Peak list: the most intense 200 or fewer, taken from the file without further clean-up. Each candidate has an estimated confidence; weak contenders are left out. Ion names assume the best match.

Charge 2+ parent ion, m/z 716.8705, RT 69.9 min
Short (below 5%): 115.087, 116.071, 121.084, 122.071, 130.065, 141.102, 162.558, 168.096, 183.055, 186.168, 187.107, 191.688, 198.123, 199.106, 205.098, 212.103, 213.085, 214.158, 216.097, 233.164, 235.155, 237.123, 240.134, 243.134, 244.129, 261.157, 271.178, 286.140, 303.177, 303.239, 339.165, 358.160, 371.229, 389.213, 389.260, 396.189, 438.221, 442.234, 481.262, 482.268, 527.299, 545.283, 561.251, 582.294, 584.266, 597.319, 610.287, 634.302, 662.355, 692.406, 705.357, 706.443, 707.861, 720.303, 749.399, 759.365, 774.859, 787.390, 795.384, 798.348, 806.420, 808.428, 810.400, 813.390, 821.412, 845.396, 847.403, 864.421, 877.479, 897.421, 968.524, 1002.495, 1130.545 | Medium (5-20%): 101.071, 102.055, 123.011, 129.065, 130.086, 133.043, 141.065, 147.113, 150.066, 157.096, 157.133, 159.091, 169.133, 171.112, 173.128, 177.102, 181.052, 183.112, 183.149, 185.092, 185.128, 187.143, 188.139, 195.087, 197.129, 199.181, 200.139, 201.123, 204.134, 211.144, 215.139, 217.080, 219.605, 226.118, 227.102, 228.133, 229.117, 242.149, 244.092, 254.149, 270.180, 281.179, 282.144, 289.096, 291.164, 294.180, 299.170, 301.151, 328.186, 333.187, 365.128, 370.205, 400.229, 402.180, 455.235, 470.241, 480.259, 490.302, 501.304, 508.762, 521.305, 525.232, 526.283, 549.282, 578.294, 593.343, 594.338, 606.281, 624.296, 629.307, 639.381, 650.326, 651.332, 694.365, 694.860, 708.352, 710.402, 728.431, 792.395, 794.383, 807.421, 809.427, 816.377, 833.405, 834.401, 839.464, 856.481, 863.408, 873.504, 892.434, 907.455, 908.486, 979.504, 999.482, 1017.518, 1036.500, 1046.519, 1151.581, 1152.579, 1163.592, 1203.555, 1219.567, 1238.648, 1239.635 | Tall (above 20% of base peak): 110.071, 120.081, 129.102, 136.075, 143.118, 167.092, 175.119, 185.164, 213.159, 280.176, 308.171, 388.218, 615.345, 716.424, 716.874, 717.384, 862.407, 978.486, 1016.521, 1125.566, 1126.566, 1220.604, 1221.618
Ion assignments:
175.119,y1 +R
303.177,y2 +Q
794.383,y6
907.455,y7 +L
978.486,y8 +A
1125.566,y9 +F
1238.648,y10 +I
308.171,b2 +H[Carbamidomethyl]I
455.235,b3 +F
526.283,b4 +A
1130.545,b9
629.307,y5-H2O
442.234,b7-NH3^2
167.092,a1
280.176,a2
707.861,p-H2O^2
708.352,p-NH3^2
101.071,Q immonium
102.055,E immonium
110.071,H immonium
120.081,F immonium
121.084,F immonium+i
168.096,a1+i
281.179,a2+i
795.384,y6+i
1126.566,y9+i
Ranked matches:
1. H[Carbamidomethyl]IFALFNTEQR | leaning
2. [Carbamidomethyl]-HIFALFNTEQR | doubtful
Precursor neutral mass: 1431.726 Da

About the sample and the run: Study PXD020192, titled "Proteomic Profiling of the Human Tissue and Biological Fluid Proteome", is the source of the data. The material is from Homo sapiens. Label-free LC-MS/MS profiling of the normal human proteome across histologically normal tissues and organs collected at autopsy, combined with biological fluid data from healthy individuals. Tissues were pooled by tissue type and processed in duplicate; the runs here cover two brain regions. Peptides were generated by digestion with trypsin. The fragmentation method was HCD, and the measurements were made on Q Exactive HF.